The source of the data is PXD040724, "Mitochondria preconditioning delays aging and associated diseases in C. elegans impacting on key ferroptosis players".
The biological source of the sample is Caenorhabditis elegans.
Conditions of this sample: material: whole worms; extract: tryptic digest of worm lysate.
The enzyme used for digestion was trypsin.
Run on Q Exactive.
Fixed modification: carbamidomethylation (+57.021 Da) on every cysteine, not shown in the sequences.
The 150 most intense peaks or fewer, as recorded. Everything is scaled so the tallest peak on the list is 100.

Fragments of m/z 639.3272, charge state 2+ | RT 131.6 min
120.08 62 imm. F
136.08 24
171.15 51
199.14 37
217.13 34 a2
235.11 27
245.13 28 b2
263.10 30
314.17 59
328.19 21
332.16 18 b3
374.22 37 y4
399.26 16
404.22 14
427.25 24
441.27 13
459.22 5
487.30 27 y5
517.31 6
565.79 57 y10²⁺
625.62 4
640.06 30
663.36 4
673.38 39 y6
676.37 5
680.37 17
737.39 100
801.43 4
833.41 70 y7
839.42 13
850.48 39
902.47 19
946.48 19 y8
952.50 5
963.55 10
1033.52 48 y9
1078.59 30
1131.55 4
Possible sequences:
#1 FPSICWLAAGR 99%
Error: +0.9 ppm
Matched intensity: 42%
Bonds covered: 7 of 10
Organism: Caenorhabditis elegans
Precursor neutral mass: 1276.640 Da
Order taken from the database: A8-R11
Probable second peptide in the scan: VVDLIGYIATRG [z=2] - b2 199.14, y4 404.22, b4 427.25, y5 517.31, y6 680.37, y7 737.39, y8 850.48, y10 1078.59